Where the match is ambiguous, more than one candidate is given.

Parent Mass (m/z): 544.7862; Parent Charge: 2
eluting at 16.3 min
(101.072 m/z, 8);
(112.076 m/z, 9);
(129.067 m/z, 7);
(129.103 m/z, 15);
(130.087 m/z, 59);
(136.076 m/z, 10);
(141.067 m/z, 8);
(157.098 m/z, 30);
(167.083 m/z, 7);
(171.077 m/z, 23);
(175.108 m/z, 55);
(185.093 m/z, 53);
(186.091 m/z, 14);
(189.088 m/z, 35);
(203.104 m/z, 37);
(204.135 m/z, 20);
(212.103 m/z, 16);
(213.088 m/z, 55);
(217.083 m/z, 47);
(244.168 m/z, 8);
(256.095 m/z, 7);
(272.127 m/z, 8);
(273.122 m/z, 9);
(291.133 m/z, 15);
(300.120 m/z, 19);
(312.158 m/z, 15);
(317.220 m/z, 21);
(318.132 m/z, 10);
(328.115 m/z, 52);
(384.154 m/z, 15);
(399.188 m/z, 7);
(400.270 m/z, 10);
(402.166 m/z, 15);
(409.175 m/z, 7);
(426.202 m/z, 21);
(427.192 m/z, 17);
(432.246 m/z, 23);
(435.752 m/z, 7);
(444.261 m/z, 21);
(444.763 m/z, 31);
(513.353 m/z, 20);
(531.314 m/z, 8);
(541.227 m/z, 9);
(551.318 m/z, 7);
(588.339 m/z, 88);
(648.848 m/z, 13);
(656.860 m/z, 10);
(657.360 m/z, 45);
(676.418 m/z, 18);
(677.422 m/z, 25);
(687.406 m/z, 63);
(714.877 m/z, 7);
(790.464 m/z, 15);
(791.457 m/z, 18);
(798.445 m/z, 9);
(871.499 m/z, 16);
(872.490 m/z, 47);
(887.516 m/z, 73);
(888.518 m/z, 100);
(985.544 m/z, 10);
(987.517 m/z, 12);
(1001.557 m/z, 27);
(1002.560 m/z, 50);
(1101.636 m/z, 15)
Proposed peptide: TDGQVGVDLGK - 99%
Modified residues: none | Monoisotopic mass: 1087.5510 Da | Error: +6.3 ppm | Matched intensity: 33% | Bonds covered: 8 of 10 | Measured neutral mass: 1087.558 Da | Cleavage: one end was not made by the enzyme
Fragment assignments:
204.135 y2
317.220 y3
432.246 y4
531.314 y5
588.339 y6
687.406 y7
872.490 y9
987.517 y10
217.083 b2
402.166 b4
129.103 y1-H2O
130.087 y1-NH3
798.445 y8-NH3
256.095 b3-H2O
384.154 b4-H2O
541.227 b6-NH3
189.088 a2
272.127 internal-GVD
101.072 Q immonium

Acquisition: The sample was prepared from Desulfofundulus sp. TPOSR. Proteins were subjected to digestion with trypsin. MS instrument: Orbitrap Exploris 480 | fragmentation: HCD.